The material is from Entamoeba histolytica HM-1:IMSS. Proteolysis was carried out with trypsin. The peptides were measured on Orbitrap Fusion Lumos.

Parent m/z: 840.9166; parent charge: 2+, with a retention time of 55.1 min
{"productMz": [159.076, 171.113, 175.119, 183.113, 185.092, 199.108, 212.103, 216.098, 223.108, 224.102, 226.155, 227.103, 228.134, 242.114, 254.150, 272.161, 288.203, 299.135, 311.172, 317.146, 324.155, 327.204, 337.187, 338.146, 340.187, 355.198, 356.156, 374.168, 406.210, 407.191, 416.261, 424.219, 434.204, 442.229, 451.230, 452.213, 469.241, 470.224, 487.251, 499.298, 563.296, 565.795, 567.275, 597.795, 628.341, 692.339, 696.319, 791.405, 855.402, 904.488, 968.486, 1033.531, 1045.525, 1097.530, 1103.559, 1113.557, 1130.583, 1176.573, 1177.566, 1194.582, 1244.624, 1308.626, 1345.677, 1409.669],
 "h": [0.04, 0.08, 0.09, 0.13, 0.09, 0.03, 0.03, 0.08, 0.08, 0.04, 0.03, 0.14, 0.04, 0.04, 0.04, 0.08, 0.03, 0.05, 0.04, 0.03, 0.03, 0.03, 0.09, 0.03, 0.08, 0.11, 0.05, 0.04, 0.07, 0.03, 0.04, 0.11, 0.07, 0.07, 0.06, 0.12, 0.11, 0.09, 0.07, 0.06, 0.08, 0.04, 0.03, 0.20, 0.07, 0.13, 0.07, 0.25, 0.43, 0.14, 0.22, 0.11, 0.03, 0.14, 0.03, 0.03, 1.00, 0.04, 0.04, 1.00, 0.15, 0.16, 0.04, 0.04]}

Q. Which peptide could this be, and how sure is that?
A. LGTTNPEIYEM(ox)QIR [0.99]

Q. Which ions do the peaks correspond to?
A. {"159.076": "int GT", "171.113": "b2", "175.119": "y1", "199.108": "int PE-CO", "212.103": "int NP", "216.098": "int TN", "227.103": "int PE", "254.150": "b3-H2O", "272.161": "b3", "288.203": "y2", "299.135": "int TTN-H2O", "317.146": "int TTN", "340.187": "int PEI", "355.198": "b4-H2O", "374.168": "int GTTN", "416.261": "y3", "469.241": "b5-H2O", "470.224": "b5-NH3", "487.251": "b5", "499.298": "y4-CH4SO", "563.296": "y4", "565.795": "y9-CH4SO²⁺", "567.275": "b6-NH3", "597.795": "y9²⁺", "628.341": "y5-CH4SO", "692.339": "y5", "696.319": "b7-NH3", "791.405": "y6-CH4SO", "855.402": "y6", "904.488": "y7-CH4SO", "968.486": "y7", "1033.531": "y8-CH4SO", "1097.530": "y8", "1130.583": "y9-CH4SO", "1176.573": "y9-H2O", "1177.566": "y9-NH3", "1194.582": "y9", "1244.624": "y10-CH4SO", "1308.626": "y10", "1345.677": "y11-CH4SO", "1409.669": "y11"}

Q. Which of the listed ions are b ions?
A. b2, b3 and b5.

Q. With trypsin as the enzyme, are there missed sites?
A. None.

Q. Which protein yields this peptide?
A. Pyruvate, phosphate dikinase (PPDK, P37213), residues 676 to 689.